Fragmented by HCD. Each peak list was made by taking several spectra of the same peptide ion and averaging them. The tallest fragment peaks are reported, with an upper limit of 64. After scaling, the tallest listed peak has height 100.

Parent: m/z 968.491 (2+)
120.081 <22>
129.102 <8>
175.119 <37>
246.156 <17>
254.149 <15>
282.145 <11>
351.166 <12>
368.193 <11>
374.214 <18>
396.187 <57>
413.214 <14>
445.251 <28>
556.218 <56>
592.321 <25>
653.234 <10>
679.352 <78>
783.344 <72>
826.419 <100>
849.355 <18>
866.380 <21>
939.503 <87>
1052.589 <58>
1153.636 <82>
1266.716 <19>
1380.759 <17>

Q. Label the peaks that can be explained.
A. 826.419 [y7], 939.503 [y8], 1153.636 [y10], 679.352 [y6], 783.344 [b7], 1052.589 [y9], 396.187 [b4], 556.218 [b5], 175.119 [y1], 445.251 [y4], 592.321 [y5], 120.081 [F immonium], 866.380 [b8-H2O], 1266.716 [y11], 374.214 [y3], 246.156 [y2], 1380.759 [y12], 254.149 [a3], 282.145 [b3], 368.193 [a4], 653.234 [b6-NH3]

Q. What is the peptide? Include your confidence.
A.
* E[Glu->pyro-Glu]GINC[Carbamidomethyl]NLTLLFSFAQAR, probability 0.99

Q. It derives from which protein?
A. Transaldolase B (talB, P0A870), residues 149 to 165; it is shared, with other genes numbering 1.